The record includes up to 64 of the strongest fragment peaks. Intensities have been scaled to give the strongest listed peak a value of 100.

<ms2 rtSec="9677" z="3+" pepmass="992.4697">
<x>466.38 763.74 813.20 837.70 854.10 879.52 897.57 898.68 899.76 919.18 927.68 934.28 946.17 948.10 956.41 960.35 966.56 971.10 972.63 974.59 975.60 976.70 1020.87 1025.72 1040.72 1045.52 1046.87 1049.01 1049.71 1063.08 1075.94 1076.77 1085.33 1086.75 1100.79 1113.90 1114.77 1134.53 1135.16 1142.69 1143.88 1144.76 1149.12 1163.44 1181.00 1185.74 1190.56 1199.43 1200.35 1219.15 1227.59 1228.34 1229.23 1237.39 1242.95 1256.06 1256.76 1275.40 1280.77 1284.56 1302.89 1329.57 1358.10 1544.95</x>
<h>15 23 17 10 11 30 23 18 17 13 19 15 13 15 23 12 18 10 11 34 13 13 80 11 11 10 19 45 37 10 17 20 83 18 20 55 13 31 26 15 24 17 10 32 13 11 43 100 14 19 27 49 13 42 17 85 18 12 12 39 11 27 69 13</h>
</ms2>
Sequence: [Carbamidomethyl]-GFGFIEVEGENDVFVHFSAINQDGYK (prob. 55%); else GFGFIEVEGE[Carbamidomethyl]NDVFVHFSAINQDGYK (prob. 10%); else GFGFIEVEGEND[Carbamidomethyl]VFVHFSAINQDGYK (prob. 10%); else GFGFIEVEGENDVFVH[Carbamidomethyl]FSAINQDGYK (prob. 5%)
Observed mass: 2974.387 Da
Peaks accounted for for the first candidate:
- 1199.43: y21^2
- 1256.06: y22^2
- 1085.33: y19^2
- 1020.87: y18^2
- 1358.10: y24^2
- 1134.53: y20^2
- 1329.57: y23^2
- 763.74: y13^2
- 927.68: y16^2
- 813.20: y14^2
- 1142.69: y10
- 466.38: b4
- 1025.72: b18-18^2
- 837.70: y22^3 or y7

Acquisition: The specimen is from Staphylococcus aureus subsp. aureus str. Newman. The study examines how a T-box riboswitch and RNase III/RNase J-mediated RNA decay control the methionine biosynthesis operon metICFE-mdh in Staphylococcus aureus. For proteomics, bacteria grown in chemically defined medium without methionine were given methionine and sampled over time, both for label-free protein quantification and for protein half-life determination by a SILAC-style heavy/light arginine and lysine medium switch. The digesting enzyme was trypsin. How were the ions fragmented? By CID. Fragment tolerance: 0.5 m/z.